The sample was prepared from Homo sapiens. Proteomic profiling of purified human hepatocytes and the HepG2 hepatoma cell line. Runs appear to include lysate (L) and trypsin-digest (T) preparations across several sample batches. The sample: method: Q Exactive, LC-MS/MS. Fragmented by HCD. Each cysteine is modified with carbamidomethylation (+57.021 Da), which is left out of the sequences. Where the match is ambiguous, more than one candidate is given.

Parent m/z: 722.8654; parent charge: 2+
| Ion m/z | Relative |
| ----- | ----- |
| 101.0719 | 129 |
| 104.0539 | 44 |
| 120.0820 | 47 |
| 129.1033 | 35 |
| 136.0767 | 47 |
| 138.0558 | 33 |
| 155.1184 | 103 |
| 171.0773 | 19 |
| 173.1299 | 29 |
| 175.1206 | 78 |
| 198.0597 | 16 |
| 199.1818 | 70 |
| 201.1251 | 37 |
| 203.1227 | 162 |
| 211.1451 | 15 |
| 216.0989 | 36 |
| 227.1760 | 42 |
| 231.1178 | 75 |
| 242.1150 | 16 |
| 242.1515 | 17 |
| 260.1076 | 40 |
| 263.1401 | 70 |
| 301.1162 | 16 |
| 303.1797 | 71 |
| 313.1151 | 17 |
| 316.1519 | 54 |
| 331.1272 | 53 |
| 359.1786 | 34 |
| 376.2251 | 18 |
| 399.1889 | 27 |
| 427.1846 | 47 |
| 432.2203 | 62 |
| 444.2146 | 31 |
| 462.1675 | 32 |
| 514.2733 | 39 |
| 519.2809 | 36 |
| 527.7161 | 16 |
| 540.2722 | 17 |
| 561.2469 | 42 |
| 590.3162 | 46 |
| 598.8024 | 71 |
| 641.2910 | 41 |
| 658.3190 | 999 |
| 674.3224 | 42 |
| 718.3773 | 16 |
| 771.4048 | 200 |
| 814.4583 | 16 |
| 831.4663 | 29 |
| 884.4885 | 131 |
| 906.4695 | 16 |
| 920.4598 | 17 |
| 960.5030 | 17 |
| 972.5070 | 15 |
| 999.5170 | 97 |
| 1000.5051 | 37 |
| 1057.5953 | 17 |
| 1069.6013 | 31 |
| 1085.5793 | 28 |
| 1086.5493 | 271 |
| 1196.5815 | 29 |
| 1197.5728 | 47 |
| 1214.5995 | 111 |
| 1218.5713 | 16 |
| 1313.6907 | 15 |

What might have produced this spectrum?
1) VMQSDLIPEEQR (confidence 99%)

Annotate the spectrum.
{"101.0719": "imm. Q", "104.0539": "imm. M", "175.1206": "y1", "199.1818": "internal-LI-CO", "203.1227": "a2", "211.1451": "internal-IP", "216.0989": "internal-QS", "227.1760": "internal-LI", "231.1178": "b2", "260.1076": "internal-MQ", "303.1797": "y2", "313.1151": "internal-QSD-H2O", "316.1519": "internal-SDL", "331.1272": "internal-QSD", "359.1786": "b3", "432.2203": "y3", "444.2146": "internal-QSDL", "462.1675": "internal-MQSD", "598.8024": "y10-H2O^2+", "641.2910": "y5-NH3", "658.3190": "y5", "674.3224": "b6", "771.4048": "y6", "884.4885": "y7", "999.5170": "y8", "1086.5493": "y9", "1197.5728": "y10-NH3", "1214.5995": "y10"}

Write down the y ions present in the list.
y1, y2, y3, y5, y6, y7, y8, y9 and y10.